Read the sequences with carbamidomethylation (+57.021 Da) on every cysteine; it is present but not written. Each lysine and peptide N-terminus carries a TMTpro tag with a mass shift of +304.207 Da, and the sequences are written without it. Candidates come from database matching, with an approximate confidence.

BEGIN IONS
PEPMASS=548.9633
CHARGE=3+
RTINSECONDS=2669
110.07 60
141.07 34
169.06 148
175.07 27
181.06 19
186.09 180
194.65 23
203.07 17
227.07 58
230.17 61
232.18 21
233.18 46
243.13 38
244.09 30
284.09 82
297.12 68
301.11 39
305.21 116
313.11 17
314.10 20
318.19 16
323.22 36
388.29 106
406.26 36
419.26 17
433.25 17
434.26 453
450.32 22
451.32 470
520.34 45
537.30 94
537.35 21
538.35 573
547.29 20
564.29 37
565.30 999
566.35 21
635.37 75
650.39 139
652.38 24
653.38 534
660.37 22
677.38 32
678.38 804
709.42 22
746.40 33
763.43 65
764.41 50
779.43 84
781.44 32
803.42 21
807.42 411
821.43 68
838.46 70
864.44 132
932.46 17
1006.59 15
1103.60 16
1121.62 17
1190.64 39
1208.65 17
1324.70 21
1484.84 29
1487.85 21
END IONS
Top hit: EMLEGQDSK (confidence 99%)
Modifications: only the fixed ones
Precursor mass error: -0.3 ppm
Bonds covered: 8 of 8
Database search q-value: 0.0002
From protein: WD repeat-containing protein 37 (Wdr37, A0ABK0LE87)
Residues: 41-49
Protein's organism: Rattus norvegicus
Neutral mass: 1643.868 Da
Residues whose order the peaks leave open: none
Fragment assignments:
* 175.07 = internal DS-CO
* 186.09 = internal GQ
* 203.07 = internal DS
* 243.13 = internal LE
* 244.09 = internal QD
* 301.11 = internal GQD
* 305.21 = tag ion
* 318.19 = y3-H2O++
* 406.26 = a1
* 434.26 = b1
* 451.32 = y1
* 520.34 = y2-H2O
* 537.30 = a2
* 538.35 = y2
* 547.29 = b2-H2O
* 565.30 = b2
* 635.37 = y3-H2O
* 650.39 = a3
* 653.38 = y3
* 660.37 = b3-H2O
* 678.38 = b3
* 763.43 = y4-H2O
* 764.41 = y4-NH3
* 779.43 = a4
* 781.44 = y4
* 807.42 = b4
* 821.43 = y5-NH3
* 838.46 = y5
* 864.44 = b5

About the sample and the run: Sample from Rattus norvegicus. Sample details: material: hippocampus; time: aged (70 weeks old at start); tmt mix: ethanol gavage and water gavage rats; fraction: 17. The protease here was trypsin. For these measurements the instrument was Q Exactive HF.